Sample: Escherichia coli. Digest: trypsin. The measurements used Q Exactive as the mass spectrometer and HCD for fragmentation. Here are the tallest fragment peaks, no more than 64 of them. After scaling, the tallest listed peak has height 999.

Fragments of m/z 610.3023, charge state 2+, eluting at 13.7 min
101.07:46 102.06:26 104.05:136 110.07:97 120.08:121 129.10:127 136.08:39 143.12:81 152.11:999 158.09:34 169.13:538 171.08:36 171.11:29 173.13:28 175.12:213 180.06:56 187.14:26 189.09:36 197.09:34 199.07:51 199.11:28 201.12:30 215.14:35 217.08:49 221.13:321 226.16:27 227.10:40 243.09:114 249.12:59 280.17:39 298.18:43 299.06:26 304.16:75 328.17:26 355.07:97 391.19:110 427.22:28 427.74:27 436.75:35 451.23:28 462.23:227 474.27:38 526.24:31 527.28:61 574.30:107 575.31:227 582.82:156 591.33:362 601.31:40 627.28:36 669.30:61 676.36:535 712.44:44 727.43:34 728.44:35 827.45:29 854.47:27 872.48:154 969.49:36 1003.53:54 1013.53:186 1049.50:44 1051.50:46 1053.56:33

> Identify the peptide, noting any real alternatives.
ESMK[Crotonyl]TLASER
Match confidence: 99%

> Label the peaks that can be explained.
- y6, 676.36
- y4, 462.23
- y5, 575.31
- y1, 175.12
- y7, 872.48
- immonium M, 104.05
- y3, 391.19
- y2, 304.16
- y8, 1003.53
- b2-H2O, 199.07
- b2, 217.08
- b5-H2O, 627.28
- a2, 189.09
- y7++, 436.75
- y1-NH3, 158.09
- b4-H2O, 526.24
- y7-H2O, 854.47
- y7-H2O++, 427.74
- a1, 102.06